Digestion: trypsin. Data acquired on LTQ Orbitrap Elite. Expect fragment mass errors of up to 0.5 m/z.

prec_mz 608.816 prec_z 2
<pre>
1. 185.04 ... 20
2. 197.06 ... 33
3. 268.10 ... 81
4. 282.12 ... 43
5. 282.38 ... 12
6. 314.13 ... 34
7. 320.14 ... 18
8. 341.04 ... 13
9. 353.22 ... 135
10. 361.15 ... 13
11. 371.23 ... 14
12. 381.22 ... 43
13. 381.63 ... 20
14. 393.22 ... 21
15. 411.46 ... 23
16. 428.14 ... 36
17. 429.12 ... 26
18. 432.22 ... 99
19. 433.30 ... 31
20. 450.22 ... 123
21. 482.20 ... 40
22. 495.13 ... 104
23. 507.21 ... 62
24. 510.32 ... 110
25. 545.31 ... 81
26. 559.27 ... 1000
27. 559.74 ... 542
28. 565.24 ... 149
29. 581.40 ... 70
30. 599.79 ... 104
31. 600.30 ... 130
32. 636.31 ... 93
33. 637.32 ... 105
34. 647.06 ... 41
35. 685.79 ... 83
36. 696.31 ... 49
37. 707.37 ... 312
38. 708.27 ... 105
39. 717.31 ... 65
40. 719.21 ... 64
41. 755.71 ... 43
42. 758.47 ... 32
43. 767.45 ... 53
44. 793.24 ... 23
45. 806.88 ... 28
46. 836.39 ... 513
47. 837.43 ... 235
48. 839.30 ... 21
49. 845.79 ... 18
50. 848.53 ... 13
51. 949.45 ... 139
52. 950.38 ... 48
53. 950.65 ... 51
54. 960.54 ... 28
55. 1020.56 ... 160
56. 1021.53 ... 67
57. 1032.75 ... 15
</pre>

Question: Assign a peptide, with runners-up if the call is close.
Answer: VPAIEAADAMTK (99%)

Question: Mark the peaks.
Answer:
- 450.22: y4+
- 565.24: y5+
- 636.31: y6+
- 707.37: y7+
- 836.39: y8+
- 949.45: y9+
- 1020.56: y10+
- 559.27: y11++
- 197.06: b2+
- 268.10: b3+
- 381.22: b4+
- 510.32: b5+
- 581.40: b6+
- 767.45: b8+
- 361.15: y3-H2O+
- 432.22: y4-H2O+
- 353.22: a4+
- 599.79: p-H2O++
- 708.27: y7+ 13C
- 837.43: y8+ 13C
- 950.38: y9+ 13C
- 1021.53: y10+ 13C